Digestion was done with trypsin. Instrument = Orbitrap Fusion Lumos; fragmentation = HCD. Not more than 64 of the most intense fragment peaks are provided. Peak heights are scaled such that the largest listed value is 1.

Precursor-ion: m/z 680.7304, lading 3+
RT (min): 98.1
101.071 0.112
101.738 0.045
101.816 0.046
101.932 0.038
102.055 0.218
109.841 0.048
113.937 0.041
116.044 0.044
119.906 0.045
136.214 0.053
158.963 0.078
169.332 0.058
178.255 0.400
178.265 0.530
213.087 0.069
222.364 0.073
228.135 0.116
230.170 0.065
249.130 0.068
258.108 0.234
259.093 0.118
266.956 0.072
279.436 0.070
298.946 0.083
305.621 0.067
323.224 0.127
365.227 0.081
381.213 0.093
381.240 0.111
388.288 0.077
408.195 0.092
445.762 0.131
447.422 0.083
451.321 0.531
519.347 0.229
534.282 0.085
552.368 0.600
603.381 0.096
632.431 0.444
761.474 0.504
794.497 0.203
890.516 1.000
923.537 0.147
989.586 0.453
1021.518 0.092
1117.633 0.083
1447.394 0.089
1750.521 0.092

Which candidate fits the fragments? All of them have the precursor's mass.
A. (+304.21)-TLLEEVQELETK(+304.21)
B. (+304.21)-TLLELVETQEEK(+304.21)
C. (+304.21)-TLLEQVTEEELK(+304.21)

Final answer: A, (+304.21)-TLLEEVQELETK(+304.21). b and y ion matches: 9 for A, 5 for B and 4 for C.

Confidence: very strong, 99%
Peak labels:
451.321: y1
552.368: y2
794.497: y4
923.537: y5
519.347: b2
632.431: b3
761.474: b4
890.516: b5
989.586: b6
228.135: internal-VQ
258.108: internal-QE
259.093: internal-EE
101.071: immonium Q
102.055: immonium E